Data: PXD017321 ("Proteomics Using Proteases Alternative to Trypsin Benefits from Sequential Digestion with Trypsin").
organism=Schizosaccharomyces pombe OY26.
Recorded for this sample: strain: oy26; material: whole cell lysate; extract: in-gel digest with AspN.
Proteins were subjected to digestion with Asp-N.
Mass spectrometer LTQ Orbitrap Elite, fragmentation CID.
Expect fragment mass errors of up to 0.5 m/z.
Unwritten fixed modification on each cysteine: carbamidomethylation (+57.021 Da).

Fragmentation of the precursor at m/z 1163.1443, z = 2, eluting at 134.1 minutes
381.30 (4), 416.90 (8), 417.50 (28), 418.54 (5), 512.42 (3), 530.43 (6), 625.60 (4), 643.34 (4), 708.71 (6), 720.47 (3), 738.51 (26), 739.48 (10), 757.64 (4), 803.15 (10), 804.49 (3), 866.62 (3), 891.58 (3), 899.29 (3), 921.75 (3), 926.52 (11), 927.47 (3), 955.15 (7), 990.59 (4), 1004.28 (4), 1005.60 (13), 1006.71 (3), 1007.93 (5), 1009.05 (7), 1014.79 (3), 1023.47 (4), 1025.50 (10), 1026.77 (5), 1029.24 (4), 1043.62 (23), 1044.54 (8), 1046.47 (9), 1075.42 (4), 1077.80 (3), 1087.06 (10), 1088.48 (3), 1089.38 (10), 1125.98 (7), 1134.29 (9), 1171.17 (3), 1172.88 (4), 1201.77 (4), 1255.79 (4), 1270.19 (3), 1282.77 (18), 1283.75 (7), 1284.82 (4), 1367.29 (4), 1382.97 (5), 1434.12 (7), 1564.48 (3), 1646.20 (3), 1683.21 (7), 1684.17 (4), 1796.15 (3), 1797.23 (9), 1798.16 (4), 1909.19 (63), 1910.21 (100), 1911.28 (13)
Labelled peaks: y18-17 (1910.21), b18 (1909.19), y4 (417.50), y7-18 (738.51), b10 (1043.62), y12 (1282.77), y18-17 M+1 (1911.28), b9-18 (926.52), b10-18 (1025.50), y7-18 M+1 (739.48), y17-17 (1797.23), b10 M+1 (1044.54), y12 M+1 (1283.75), y5 (530.43), y4 M+1 (418.54), b4-18 (381.30), y17-17 M+1 (1798.16), b9-18 M+1 (927.47)
Ranked matches:
  DLVAIMSTLVKPN(deam)GEILIPGIM 0.45
Measured neutral mass: 2324.274 Da